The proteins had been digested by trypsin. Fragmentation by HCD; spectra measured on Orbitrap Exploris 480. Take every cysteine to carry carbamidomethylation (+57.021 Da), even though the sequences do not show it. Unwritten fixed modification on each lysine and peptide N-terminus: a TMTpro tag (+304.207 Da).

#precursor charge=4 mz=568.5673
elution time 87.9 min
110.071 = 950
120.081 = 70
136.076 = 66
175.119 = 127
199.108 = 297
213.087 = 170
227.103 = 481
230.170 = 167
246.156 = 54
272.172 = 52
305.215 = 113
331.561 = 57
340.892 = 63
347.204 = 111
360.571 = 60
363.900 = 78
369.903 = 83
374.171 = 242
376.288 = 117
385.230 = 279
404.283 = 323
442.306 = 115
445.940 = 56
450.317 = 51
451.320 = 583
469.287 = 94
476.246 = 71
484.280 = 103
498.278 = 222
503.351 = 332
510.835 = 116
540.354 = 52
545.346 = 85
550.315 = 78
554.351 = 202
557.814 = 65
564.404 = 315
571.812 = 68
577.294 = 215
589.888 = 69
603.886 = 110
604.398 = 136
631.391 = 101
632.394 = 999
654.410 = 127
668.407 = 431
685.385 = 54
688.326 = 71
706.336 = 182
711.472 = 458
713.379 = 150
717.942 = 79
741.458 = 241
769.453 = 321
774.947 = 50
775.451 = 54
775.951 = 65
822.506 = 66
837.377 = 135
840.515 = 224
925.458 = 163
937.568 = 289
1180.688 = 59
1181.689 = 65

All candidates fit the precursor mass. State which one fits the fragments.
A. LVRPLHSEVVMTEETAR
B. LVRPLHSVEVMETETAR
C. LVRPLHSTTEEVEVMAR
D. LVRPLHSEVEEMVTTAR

Answer B: LVRPLHSVEVMETETAR. Matched b and y ions: 14 for A, 16 for B, 7 for C and 10 for D.

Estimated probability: 0.98
Peaks accounted for: 110.071 = immonium H, 175.119 = y1, 246.156 = y2, 305.215 = tag ion, 340.892 = b6+++, 347.204 = y3, 369.903 = b7+++, 442.306 = b5++, 445.940 = b9+++, 476.246 = y4, 510.835 = b6++, 545.346 = b7-H2O++, 554.351 = b7++, 577.294 = y5, 603.886 = b8++, 668.407 = b9++, 688.326 = y6-H2O, 706.336 = y6, 717.942 = b10++, 774.947 = b11-NH3++, 775.451 = b11-NH3++ 13C, 775.951 = b11-NH3++ 13C2, 837.377 = y7
Likely also present: VVEHPEFLK (3+), giving 451.320 = y1, 503.351 = b2, 564.404 = y2, 632.394 = b3, 711.472 = y3, 769.453 = b4, 840.515 = y4, 937.568 = y5